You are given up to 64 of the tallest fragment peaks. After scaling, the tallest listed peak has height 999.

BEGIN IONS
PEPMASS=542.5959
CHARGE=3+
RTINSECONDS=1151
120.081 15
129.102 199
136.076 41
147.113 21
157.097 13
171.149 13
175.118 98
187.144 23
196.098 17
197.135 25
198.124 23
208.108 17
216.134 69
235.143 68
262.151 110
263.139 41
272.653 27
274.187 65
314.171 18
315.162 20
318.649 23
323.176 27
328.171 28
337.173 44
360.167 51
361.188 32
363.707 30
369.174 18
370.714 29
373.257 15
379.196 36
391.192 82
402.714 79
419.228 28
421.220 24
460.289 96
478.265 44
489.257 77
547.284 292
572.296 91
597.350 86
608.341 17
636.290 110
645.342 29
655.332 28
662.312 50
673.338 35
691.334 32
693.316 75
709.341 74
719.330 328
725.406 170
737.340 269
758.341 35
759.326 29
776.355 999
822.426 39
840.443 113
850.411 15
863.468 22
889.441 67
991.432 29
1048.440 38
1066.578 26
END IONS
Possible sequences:
- FRGAGM[Oxidation]TLGGDGVESR, 0.99
Mods: oxidation on M6
Chemical formula: C66H108N22O24S
Precursor mass error: +1.9 ppm
Intensity explained: 66%
Bond coverage: 10 of 15
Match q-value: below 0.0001
Measured neutral mass: 1624.766 Da
Order taken from the database: F1-G5, G12-V13
What each peak is: 120.081: imm F; 129.102: internal GV-CO; 157.097: internal GV; 175.118: y1; 196.098: y3²⁺; 208.108: b4-NH3²⁺; 262.151: y2; 318.649: b6²⁺; 360.167: y7²⁺; 369.174: b7²⁺; 391.192: y3; 489.257: b5; 547.284: y5; 572.296: b6-CH4SO; 636.290: b6; 662.312: y6; 673.338: b7-CH4SO; 709.341: a7; 719.330: y7; 737.340: b7; 758.341: y8-H2O; 759.326: y8-NH3; 776.355: y8; 822.426: a8; 850.411: b8; 889.441: y9

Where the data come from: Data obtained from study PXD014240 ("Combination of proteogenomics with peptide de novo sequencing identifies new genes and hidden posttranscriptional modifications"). The sample analysed here came from Sordaria macrospora. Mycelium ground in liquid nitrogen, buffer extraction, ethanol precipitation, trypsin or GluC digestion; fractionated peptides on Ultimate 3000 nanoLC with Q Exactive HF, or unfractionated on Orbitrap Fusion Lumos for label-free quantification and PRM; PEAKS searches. Conditions of this sample: strain: R19027 (wild type); genotype: wild type; genome: PRJNA391581; material: mycelium; time: 7 days; medium: BMM liquid medium; method: trypsin digestion, pH 8. The peptides come from proteins digested with trypsin.